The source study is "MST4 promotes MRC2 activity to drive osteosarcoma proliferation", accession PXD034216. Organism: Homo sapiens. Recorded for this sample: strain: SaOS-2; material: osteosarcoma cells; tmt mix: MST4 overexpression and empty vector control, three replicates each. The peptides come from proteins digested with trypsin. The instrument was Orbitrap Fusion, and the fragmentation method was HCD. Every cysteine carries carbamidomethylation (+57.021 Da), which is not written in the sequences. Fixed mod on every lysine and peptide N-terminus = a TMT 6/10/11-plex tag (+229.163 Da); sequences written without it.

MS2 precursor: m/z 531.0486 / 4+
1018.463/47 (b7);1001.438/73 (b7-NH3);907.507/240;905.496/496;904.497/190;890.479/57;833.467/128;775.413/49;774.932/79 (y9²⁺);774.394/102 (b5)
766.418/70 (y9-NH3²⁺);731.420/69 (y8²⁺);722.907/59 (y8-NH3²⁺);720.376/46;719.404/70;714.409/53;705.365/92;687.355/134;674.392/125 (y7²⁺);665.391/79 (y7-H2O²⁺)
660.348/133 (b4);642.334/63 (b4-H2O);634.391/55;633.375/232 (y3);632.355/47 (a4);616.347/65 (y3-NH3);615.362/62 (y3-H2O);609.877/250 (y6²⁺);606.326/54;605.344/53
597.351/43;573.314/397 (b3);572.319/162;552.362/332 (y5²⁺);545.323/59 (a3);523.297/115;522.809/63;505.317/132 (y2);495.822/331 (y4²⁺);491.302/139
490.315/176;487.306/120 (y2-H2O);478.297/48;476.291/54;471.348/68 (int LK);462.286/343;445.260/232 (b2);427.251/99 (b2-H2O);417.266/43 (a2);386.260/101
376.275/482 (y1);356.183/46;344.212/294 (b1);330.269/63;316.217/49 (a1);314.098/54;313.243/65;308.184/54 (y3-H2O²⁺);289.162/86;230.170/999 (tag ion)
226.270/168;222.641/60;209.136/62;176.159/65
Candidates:
1) NTQSNEDLKQEK, 99%
Modified residues: only the fixed ones
Precursor mass error: -1.4 ppm
Share of listed intensity explained: 59%
Organism: Homo sapiens
Neutral mass: 2120.165 Da